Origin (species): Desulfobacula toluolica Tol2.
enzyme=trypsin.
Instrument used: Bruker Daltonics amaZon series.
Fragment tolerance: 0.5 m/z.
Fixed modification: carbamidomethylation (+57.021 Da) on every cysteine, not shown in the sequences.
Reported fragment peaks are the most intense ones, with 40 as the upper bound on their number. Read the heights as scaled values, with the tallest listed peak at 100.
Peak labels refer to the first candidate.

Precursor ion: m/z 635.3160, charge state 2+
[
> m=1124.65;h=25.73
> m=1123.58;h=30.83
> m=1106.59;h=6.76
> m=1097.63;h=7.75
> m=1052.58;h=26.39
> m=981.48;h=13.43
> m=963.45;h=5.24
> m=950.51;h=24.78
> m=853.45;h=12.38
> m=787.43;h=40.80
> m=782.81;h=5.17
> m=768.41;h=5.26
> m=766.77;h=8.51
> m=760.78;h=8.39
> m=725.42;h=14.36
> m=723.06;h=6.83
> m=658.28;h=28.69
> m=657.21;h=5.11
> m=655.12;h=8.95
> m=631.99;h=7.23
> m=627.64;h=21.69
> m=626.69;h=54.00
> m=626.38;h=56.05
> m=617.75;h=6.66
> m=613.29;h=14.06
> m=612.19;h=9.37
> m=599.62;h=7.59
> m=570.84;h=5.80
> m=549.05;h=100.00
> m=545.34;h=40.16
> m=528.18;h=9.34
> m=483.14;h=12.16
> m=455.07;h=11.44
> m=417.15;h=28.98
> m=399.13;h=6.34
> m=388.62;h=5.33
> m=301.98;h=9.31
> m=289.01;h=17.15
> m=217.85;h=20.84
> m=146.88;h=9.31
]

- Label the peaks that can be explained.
  - y1, 146.88
- y2, 217.85
- y3, 289.01
- b3-H2O, 301.98
- y4-H2O, 399.13
- y4, 417.15
- a4, 455.07
- b4, 483.14
- y5-NH3, 528.18
- y5, 545.34
- y9^2+, 549.05
- y10^2+, 599.62
- b5, 612.19
- p-H2O^2+, 626.38
- y6, 658.28
- b6, 725.42
- y7, 787.43
- b7, 853.45
- y8, 950.51
- b8-H2O, 963.45
- b8, 981.48
- b9, 1052.58
- y9, 1097.63
- b10-NH3, 1106.59
- b10, 1123.58
- b10 isotope, 1124.65

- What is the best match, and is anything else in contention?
  1) ATFYEIQQAAK (prob. 0.99)

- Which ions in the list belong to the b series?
  b4, b5, b6, b7, b8, b9 and b10.

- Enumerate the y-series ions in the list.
  y1, y2, y3, y4, y5, y6, y7, y8, y9 and y10.

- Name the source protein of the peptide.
  Indolepyruvate oxidoreductase subunit IorA (iorA4, K0NBT6), residues 380 to 390 (other genes whose proteins hold it: 1).